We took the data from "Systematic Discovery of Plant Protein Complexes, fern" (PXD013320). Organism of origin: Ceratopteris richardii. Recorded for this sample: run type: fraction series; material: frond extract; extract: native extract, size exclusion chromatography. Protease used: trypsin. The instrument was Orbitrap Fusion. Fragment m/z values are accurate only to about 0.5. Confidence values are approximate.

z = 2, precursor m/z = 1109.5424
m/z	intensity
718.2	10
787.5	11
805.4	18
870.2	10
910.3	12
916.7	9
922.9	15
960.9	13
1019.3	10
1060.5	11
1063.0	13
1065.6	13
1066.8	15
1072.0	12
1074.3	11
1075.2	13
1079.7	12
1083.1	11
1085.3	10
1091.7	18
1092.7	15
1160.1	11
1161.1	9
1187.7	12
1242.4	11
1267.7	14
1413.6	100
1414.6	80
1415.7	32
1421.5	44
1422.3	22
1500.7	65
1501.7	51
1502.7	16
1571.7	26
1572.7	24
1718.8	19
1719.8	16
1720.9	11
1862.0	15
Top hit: ADSILFASPEYNYSMTAPLK (0.90)
Modified residues: none
Calculated monoisotopic mass: 2217.0664 Da
Neutral mass: 2217.070 Da
Identified fragments:
718.2	10	b7
787.5	11	b8-H2O
805.4	18	b8
870.2	10	unknown
910.3	12	unknown
916.7	9	y16^2
922.9	15	unknown
960.9	13	unknown
1019.3	10	unknown
1060.5	11	unknown
1063.0	13	unknown
1065.6	13	unknown
1066.8	15	unknown
1072.0	12	unknown
1074.3	11	y19^2
1075.2	13	unknown
1079.7	12	unknown
1083.1	11	unknown
1085.3	10	unknown
1091.7	18	unknown
1092.7	15	unknown
1160.1	11	unknown
1161.1	9	unknown
1187.7	12	y10
1242.4	11	unknown
1267.7	14	unknown
1413.6	100	y12
1414.6	80	y12 M+1
1415.7	32	unknown
1421.5	44	unknown
1422.3	22	unknown
1500.7	65	y13
1501.7	51	y13 M+1
1502.7	16	unknown
1571.7	26	y14
1572.7	24	y14 M+1
1718.8	19	y15
1719.8	16	y15 M+1
1720.9	11	unknown
1862.0	15	b17